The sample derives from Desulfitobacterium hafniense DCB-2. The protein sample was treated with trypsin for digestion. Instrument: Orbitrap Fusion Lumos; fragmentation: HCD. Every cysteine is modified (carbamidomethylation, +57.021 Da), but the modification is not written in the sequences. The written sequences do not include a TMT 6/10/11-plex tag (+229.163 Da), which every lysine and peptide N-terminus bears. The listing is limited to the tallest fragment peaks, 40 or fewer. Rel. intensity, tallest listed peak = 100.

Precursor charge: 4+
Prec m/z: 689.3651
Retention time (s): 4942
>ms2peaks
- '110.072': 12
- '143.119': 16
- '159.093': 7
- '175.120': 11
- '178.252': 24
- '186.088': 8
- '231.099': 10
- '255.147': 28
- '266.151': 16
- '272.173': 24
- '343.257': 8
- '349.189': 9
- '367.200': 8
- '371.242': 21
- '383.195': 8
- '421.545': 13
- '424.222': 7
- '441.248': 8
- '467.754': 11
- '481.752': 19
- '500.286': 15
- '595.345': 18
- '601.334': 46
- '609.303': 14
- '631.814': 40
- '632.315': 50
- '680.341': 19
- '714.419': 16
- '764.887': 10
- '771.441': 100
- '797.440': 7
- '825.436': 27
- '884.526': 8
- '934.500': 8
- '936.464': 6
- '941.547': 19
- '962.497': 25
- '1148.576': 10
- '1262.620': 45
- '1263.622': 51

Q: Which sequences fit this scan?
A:
#1 IHDTEHWNPPATGQGIGLTEVPR [very strong]

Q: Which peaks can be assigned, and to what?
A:
imm. H: 110.072
imm. W: 159.093
y1: 175.120
GQ internal: 186.088
TE internal: 231.099
y2-NH3: 255.147
PPA internal: 266.151
y2: 272.173
b1: 343.257
PPAT internal: 367.200
y3: 371.242
b8^3: 421.545
PPATG internal: 424.222
b6^2: 481.752
y4: 500.286
b3: 595.345
y5: 601.334
b8^2: 631.814
b8^2 13C: 632.315
b9^2: 680.341
y6: 714.419
y7: 771.441
a5: 797.440
b5: 825.436
y8: 884.526
a6: 934.500
y9: 941.547
b6: 962.497
b7: 1148.576
b8: 1262.620
b8 13C: 1263.622